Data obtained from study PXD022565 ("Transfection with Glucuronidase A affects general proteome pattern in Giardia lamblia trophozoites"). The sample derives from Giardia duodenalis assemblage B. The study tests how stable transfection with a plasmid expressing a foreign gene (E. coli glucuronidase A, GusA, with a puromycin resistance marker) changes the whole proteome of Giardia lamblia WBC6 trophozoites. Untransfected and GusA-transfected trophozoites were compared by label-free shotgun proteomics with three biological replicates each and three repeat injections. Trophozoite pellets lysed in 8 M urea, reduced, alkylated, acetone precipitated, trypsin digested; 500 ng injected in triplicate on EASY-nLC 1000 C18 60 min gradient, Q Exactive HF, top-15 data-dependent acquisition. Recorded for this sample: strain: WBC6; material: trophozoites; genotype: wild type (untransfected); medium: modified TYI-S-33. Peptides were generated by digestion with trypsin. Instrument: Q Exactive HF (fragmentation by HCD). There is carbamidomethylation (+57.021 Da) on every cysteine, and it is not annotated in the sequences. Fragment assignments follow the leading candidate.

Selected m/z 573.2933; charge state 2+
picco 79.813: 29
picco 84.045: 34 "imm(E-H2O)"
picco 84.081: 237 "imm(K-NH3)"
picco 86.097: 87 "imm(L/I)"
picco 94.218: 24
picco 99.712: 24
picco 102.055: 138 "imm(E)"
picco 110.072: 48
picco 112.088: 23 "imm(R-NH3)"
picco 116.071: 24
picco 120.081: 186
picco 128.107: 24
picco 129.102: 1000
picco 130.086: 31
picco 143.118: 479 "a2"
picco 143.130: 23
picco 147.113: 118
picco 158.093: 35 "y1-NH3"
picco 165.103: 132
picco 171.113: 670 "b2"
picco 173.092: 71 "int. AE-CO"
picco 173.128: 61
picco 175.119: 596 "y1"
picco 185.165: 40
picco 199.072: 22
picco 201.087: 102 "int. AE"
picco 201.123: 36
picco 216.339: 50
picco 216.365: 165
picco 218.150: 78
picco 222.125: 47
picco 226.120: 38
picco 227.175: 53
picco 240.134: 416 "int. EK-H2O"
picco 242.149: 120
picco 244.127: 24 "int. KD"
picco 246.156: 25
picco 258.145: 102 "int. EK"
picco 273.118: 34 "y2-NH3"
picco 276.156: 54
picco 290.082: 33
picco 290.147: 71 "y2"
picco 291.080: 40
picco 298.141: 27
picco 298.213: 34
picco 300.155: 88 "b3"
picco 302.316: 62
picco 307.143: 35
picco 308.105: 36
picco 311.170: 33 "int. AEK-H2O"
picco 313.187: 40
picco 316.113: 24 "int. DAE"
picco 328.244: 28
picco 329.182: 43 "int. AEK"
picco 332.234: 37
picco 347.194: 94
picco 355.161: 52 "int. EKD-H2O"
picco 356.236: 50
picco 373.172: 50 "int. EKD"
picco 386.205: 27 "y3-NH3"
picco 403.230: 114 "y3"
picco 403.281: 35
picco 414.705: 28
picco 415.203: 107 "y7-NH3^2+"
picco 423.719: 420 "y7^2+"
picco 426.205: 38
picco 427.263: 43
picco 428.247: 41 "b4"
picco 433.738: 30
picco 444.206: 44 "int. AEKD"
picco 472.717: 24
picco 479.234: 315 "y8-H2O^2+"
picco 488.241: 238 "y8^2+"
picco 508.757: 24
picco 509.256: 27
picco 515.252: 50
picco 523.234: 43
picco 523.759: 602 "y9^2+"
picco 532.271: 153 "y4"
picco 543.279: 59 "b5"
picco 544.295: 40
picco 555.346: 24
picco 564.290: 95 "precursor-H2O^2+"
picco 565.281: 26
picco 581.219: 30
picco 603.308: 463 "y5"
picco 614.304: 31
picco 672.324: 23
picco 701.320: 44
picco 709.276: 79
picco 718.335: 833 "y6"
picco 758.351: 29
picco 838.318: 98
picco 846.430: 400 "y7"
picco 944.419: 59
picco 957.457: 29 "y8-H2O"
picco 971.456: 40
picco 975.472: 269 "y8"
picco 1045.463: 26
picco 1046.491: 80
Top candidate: VAEKDAEIDR (0.99)
Precursor error: -0.3 ppm
Explained intensity: 66%
Cleavages seen: 9 of 9
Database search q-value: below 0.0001
Protein match: Chromosome segregation protein SMC/ coiled-coil protein (QR46_4675, A0A132NNJ6)
Residues: 997-1006
Protein's organism: Giardia duodenalis
Precursor neutral mass: 1144.572 Da
Residues the ladder does not order: none